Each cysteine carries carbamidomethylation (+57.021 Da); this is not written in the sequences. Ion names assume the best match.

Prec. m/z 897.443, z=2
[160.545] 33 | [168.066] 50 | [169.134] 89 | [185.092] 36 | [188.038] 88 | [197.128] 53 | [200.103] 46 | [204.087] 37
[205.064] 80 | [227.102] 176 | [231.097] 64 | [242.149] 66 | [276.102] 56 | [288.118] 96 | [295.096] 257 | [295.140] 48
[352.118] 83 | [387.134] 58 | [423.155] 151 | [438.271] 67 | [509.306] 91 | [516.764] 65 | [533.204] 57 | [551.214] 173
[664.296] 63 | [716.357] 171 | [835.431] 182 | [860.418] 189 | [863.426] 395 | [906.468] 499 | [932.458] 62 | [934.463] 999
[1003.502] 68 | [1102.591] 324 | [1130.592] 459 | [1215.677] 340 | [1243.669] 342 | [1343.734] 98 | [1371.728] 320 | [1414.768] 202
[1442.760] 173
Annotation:
295.10	y2
352.12	y3
423.16	y4
551.21	y5
664.30	y6
860.42	y8
716.36	b6
863.43	b7
934.46	b8
1130.59	b10
1243.67	b11
1371.73	b12
1442.76	b13
231.10	y2-64
288.12	y3-64
533.20	y5-18
835.43	a7
906.47	a8
1102.59	a10
1215.68	a11
1343.73	a12
1414.77	a13
169.13	internal PV-28
197.13	internal PV
200.10	internal QA
205.06	internal GM[+15.9949]
242.15	internal IQ
276.10	internal AGM[+15.9949]
438.27	internal PVIQ
509.31	internal PVIQA
Proposed sequence: RETETVFAPVIQAGM[+15.9949]E
Conf.: 99%
Mods: oxidation on M15
Elemental formula: C77H124N20O27S
Monoisotopic mass: 1792.8666 Da
Backbone bonds with an ion: 8 of 15
Source protein: SEC24 homolog C, COPII coat complex component (Sec24c, G3X972)

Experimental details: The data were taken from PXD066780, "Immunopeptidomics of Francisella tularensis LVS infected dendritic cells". No enzymatic digestion preceded the measurement of these peptides. Data acquired on Q Exactive.